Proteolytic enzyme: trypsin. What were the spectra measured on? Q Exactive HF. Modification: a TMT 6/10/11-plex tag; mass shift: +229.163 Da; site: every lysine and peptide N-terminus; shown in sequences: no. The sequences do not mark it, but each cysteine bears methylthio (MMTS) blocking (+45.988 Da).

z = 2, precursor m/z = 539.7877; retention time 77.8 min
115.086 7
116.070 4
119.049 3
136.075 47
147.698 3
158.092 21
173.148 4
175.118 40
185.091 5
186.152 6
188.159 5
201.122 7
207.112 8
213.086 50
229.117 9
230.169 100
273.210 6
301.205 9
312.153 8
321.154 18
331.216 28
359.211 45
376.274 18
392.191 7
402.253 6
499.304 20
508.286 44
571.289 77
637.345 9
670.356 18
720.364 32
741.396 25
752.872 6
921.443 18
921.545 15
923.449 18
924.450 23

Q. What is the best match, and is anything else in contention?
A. EPDVAYR
How sure: 0.98

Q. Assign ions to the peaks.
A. y1 at 175.118, y4 at 508.286, y6 at 720.364, b1 at 359.211, b3 at 571.289, b4 at 670.356, b5 at 741.396, y1-NH3 at 158.092, y2-NH3 at 321.154, y3-NH3 at 392.191, a1 at 331.216, int PD-CO at 185.091, int PD at 213.086, int PDV at 312.153, immonium Y at 136.075, tag ion at 230.169

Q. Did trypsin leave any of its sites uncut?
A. There are none.

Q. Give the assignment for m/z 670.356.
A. m/z 670.356 is assigned as b4, that is, the first 4 residues (EPDV), charge 1+.

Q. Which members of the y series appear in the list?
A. y1, y4 and y6.